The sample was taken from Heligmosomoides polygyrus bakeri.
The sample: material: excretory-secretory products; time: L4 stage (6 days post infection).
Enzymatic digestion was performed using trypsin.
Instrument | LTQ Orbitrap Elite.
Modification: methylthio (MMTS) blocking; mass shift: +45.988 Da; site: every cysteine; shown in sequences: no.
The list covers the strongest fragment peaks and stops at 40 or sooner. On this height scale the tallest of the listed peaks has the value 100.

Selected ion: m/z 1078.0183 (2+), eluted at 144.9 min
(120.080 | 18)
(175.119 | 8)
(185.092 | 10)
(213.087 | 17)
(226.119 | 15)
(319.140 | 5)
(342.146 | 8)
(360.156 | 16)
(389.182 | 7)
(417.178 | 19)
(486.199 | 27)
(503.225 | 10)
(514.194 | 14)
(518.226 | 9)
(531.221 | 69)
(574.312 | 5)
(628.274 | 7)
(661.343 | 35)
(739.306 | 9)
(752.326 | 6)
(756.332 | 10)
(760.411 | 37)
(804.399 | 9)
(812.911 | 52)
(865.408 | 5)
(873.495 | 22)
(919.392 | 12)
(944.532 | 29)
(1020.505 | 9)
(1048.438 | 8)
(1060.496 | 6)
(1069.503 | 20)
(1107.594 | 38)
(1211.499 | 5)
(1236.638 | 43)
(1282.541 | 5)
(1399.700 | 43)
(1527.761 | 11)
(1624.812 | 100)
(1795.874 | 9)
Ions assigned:
120.080	imm(F)
175.119	y1
185.092	a2
213.087	b2
226.119	internal PQ
319.140	internal FGN
342.146	b3-H2O
360.156	b3
389.182	a4
417.178	b4
503.225	a5
514.194	b5-NH3
518.226	internal PQYE
531.221	b5
574.312	y4
628.274	b6
661.343	y5
739.306	b7-NH3
752.326	internal PQYEYA
756.332	b7
760.411	y6
804.399	y13-NH3 2+
812.911	y13 2+
873.495	y7
919.392	b8
944.532	y8
1020.505	y17 2+
1048.438	b9
1069.503	precursor-NH3 2+
1107.594	y9
1211.499	b10
1236.638	y10
1282.541	b11
1399.700	y11
1527.761	y12
1624.812	y13
1795.874	y15
Putative peptide: DPFGNPQYEYAIVSNWVR
P(correct): 0.99
Chemical formula: C100H139N25O29
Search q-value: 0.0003
Taxon: Heligmosomoides polygyrus
Neutral mass: 2154.022 Da
Stretches of unproven order: N15-V17